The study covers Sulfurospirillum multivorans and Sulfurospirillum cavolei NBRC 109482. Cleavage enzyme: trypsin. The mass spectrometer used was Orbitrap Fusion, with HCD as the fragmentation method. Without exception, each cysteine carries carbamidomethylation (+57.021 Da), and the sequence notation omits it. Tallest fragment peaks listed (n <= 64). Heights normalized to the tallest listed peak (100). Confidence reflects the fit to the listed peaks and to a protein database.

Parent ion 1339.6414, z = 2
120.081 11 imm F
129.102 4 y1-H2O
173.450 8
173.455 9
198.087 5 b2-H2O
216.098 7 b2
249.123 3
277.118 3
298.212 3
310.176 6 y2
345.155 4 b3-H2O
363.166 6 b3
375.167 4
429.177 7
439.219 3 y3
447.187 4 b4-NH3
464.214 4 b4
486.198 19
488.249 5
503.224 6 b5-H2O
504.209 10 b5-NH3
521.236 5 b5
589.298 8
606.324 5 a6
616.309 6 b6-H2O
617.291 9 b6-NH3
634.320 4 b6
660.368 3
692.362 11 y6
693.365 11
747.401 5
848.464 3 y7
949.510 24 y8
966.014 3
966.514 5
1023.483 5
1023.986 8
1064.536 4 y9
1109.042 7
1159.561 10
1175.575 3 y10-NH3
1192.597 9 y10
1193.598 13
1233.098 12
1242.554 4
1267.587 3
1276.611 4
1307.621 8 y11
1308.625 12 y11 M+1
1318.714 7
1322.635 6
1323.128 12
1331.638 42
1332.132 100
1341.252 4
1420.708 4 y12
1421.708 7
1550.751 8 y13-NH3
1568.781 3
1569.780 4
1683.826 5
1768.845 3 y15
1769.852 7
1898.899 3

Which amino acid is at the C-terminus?
K = lysine.

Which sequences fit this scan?
QSFTGIFESNFIDQDTRPGVEYK
P(correct): 99%

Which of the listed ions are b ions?
b2, b3, b4, b5 and b6.

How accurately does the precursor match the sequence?
Expected m/z 1339.6403; deviation +0.8 ppm.

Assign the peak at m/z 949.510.
What appears at m/z 949.510 is y8, namely the last 8 residues (TRPGVEYK), charge 1+.